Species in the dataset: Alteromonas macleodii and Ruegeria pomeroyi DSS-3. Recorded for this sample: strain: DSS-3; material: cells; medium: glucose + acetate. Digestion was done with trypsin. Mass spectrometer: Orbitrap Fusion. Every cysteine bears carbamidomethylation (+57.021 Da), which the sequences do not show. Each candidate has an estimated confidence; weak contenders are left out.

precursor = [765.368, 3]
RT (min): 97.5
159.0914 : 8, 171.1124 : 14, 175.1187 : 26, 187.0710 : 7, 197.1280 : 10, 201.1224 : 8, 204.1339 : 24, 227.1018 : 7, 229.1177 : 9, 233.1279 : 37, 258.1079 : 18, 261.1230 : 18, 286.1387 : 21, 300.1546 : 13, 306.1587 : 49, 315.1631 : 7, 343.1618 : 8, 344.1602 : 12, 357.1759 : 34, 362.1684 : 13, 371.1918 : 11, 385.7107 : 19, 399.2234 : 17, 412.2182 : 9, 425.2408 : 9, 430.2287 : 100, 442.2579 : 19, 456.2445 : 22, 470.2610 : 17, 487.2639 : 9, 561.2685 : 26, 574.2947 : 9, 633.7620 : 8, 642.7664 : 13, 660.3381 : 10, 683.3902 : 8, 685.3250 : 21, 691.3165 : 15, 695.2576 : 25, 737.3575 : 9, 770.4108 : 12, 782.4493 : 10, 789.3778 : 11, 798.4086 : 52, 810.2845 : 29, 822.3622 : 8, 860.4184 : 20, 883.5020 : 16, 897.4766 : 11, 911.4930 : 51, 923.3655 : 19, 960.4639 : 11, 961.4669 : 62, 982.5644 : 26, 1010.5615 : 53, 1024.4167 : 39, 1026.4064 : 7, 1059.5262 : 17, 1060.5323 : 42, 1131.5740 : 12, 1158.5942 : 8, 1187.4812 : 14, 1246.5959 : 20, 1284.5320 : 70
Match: IDGRDQLIVPYTLDCNDMR (99%)
Elemental formula: C96H156N28O33S2; Calculated monoisotopic mass: 2293.0831 Da; Bond coverage: 13 of 18; Species: Ruegeria pomeroyi
Fragment annotation: [(1284.5320, "y10"), (1010.5615, "b9"), (798.4086, "b7"), (911.4930, "b8"), (306.1587, "y2"), (1024.4167, "y8"), (233.1279, "internal PY-CO"), (357.1759, "internal DQL"), (810.2845, "y6"), (175.1187, "y1"), (982.5644, "a9"), (695.2576, "y5"), (286.1387, "b3"), (685.3250, "b6"), (860.4184, "y14-H2O++"), (923.3655, "y7"), (261.1230, "internal PY"), (470.2610, "internal DQLI"), (883.5020, "a8"), (1187.4812, "y9"), (362.1684, "internal PYT"), (642.7664, "y10++"), (770.4108, "a7"), (344.1602, "internal PYT-H2O"), (197.1280, "internal VP"), (229.1177, "b2"), (343.1618, "b6++"), (633.7620, "y10-H2O++"), (201.1224, "a2")]